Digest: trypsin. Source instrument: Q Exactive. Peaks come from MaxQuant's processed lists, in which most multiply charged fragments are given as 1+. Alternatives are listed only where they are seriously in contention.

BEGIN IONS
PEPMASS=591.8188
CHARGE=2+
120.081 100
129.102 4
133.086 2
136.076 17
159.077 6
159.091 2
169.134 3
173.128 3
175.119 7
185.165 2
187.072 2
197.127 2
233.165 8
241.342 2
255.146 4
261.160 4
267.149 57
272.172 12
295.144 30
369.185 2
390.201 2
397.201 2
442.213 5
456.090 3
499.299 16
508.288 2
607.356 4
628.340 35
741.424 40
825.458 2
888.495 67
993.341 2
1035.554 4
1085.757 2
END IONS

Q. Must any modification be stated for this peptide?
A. No modification to report.

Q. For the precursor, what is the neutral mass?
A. The neutral mass is 1181.623 Da, from (m/z − 1.00728) × 2.

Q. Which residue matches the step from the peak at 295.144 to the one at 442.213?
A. Observed 147.069, residue mass 147.068, matched to phenylalanine (F).

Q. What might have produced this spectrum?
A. FFFLELNPR
Conf.: almost certain, 99%

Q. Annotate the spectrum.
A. 175.119 -> y1+, 272.172 -> y2+, 499.299 -> y4+, 628.340 -> y5+, 741.424 -> y6+, 888.495 -> y7+, 1035.554 -> y8+, 295.144 -> b2+, 442.213 -> b3+, 255.146 -> y2-NH3+, 369.185 -> y3-NH3+, 267.149 -> a2+, 233.165 -> internal FL-CO, 261.160 -> internal FL, 390.201 -> internal FLE, 120.081 -> imm F

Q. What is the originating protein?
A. Acetyl-CoA carboxylase, putative (Tb08.10K10.720, Q57YR7), residues 341 to 349.

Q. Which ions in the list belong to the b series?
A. b2 and b3.

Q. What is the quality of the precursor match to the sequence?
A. m/z (calc) = 591.8189; error = -0.2 ppm.